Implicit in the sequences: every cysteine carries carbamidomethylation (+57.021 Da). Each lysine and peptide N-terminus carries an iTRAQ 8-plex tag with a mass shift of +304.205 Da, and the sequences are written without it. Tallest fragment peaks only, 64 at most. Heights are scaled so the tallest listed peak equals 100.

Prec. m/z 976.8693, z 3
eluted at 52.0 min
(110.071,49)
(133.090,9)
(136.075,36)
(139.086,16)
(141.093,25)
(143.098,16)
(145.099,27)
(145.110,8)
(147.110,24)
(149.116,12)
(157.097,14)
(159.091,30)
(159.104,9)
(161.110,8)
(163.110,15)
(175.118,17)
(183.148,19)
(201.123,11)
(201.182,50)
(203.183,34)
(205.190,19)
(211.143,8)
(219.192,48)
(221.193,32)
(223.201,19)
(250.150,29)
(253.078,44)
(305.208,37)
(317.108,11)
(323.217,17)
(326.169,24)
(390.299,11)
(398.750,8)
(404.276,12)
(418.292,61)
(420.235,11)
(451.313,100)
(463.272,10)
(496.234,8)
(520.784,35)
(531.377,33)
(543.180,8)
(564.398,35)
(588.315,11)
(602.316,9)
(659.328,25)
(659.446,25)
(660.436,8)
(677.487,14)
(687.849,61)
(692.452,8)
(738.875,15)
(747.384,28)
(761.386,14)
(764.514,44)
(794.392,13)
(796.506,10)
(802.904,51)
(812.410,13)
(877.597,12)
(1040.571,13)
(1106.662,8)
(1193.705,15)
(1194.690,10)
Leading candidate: IIQHEDYNGFTISNDISLLK
Posterior probability: 0.60
Alternatives: IIQHEDYNGFTLSNDISLLK (prob. 0.40)
Peak labels under the best match: 451.313 is y1, 564.398 is y2, 677.487 is y3, 764.514 is y4, 877.597 is y5, 1106.662 is y7, 1193.705 is y8, 418.292 is b1, 531.377 is b2, 659.446 is b3, 796.506 is b4, 398.750 is b4^2, 463.272 is b5^2, 1040.571 is b6, 520.784 is b6^2, 602.316 is b7^2, 659.328 is b8^2, 687.849 is b9^2, 761.386 is b10^2, 802.904 is b11-H2O^2, 390.299 is a1, 201.123 is IS internal, 317.108 is SND internal, 110.071 is Imm-H, 136.075 is Imm-Y

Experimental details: Sample species: Penaeus vannamei. Hepatopancreas protein extraction, iTRAQ labelling of pooled subgroups (3 per group), LC-MS/MS on a Q Exactive HF. The sample: material: hepatopancreas; treatment: white spot syndrome virus infection; time: 12 h post infection. Protease for the digest: trypsin. Note that the instrument was Q Exactive HF.